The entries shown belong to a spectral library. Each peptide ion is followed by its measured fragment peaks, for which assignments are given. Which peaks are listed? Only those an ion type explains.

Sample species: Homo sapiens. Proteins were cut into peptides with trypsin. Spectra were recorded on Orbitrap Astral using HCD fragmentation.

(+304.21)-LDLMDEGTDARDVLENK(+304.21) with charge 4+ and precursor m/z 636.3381
305.213 (31%) (whole tag)
451.319 (24%) (y1)
533.324 (69%) (b2)
565.362 (26%) (y2)
624.863 (40%) (y8²⁺)
631.837 (25%) (prec-H2O⁴⁺)
646.406 (100%) (b3)
682.376 (14%) (y9²⁺)
752.409 (13%) (y11-H2O²⁺)
761.412 (32%) (y11²⁺)
816.929 (21%) (y12-H2O²⁺)
818.893 (35%) (b12²⁺)
868.426 (23%) (b13²⁺)
883.449 (51%) (y13²⁺)
892.482 (26%) (b5)
Confidence: 99%

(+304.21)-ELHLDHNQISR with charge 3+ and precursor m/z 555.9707
110.071 (100%) (imm H)
158.092 (7%) (y1-NH3)
175.118 (24%) (y1)
223.155 (9%) (internal LH-CO)
251.148 (12%) (internal LH)
252.109 (6%) (internal HN)
305.215 (6%) (whole tag)
342.703 (8%) (b3²⁺)
366.178 (7%) (internal HLD)
375.236 (5%) (y3)
377.701 (14%) (y6²⁺)
434.255 (37%) (b1)
435.215 (7%) (y7²⁺)
456.756 (35%) (b5²⁺)
491.758 (6%) (y8²⁺)
503.290 (11%) (y4)
519.349 (5%) (a2)
525.289 (9%) (b6²⁺)
547.339 (55%) (b2)
549.964 (10%) (prec-H2O³⁺)
560.285 (13%) (y9²⁺)
582.308 (9%) (b7²⁺)
599.318 (5%) (y5-H2O)
600.312 (6%) (y5-NH3)
607.820 (5%) (y10-H2O²⁺)
616.825 (5%) (y10²⁺)
617.334 (27%) (y5)
656.410 (7%) (a3)
684.400 (10%) (b3)
737.373 (9%) (y6-NH3)
754.397 (38%) (y6)
851.410 (7%) (y7-H2O)
852.396 (5%) (y7-NH3)
869.420 (43%) (y7)
912.518 (14%) (b5)
965.480 (5%) (y8-NH3)
982.504 (26%) (y8)
1119.577 (8%) (y9)
1214.635 (5%) (y10-H2O)
Confidence: 99%

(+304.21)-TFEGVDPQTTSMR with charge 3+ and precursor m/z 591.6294
120.081 (19%) (imm F)
157.097 (16%) (internal GV)
158.094 (6%) (y1-NH3)
175.119 (22%) (y1)
185.091 (11%) (internal DP-CO)
198.123 (14%) (internal PQ-CO)
213.087 (8%) (internal DP)
226.118 (22%) (internal PQ)
230.113 (7%) (internal QT)
272.123 (6%) (internal GVD)
277.119 (5%) (internal FE)
290.134 (5%) (internal TTS)
305.214 (11%) (whole tag)
309.154 (6%) (internal PQT-H2O)
327.164 (7%) (internal PQT)
378.266 (11%) (a1)
393.190 (11%) (y3)
401.695 (10%) (y7-H2O²⁺)
402.189 (7%) (y7-NH3²⁺)
406.260 (35%) (b1)
410.702 (35%) (y7²⁺)
494.242 (18%) (y4)
553.331 (47%) (b2)
577.276 (11%) (y5-H2O)
595.284 (74%) (y5)
654.379 (7%) (a3)
682.373 (45%) (b3)
705.339 (12%) (y6-H2O)
706.319 (30%) (y6-NH3)
721.381 (11%) (b4-H2O)
723.346 (34%) (y6)
739.395 (85%) (b4)
810.472 (10%) (a5)
820.397 (100%) (y7)
838.471 (14%) (b5)
935.424 (21%) (y8)
953.491 (35%) (b6)
Confidence: 99%

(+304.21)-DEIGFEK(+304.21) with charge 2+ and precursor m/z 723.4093
305.214 (32%) (whole tag)
420.242 (72%) (b1)
451.318 (70%) (y1)
521.289 (9%) (a2)
549.283 (100%) (b2)
562.354 (11%) (y2-H2O)
580.364 (19%) (y2)
634.374 (24%) (a3)
662.367 (57%) (b3)
719.394 (29%) (b4)
727.425 (9%) (y3)
766.443 (11%) (y4-H2O)
784.450 (62%) (y4)
838.459 (14%) (a5)
866.458 (34%) (b5)
897.537 (18%) (y5)
1026.584 (33%) (y6)
Confidence: 99%

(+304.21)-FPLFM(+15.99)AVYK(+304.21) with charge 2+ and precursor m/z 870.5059
120.081 (11%) (imm F)
136.075 (22%) (imm Y)
305.214 (39%) (whole tag)
424.288 (48%) (a1)
451.318 (48%) (y1)
452.281 (100%) (b1)
614.381 (53%) (y2)
713.446 (35%) (y3)
784.483 (13%) (y4)
809.488 (25%) (b4)
838.507 (35%) (prec-CH4SO²⁺)
1027.553 (17%) (b6)
1062.628 (24%) (b7-CH4SO)
Confidence: 99%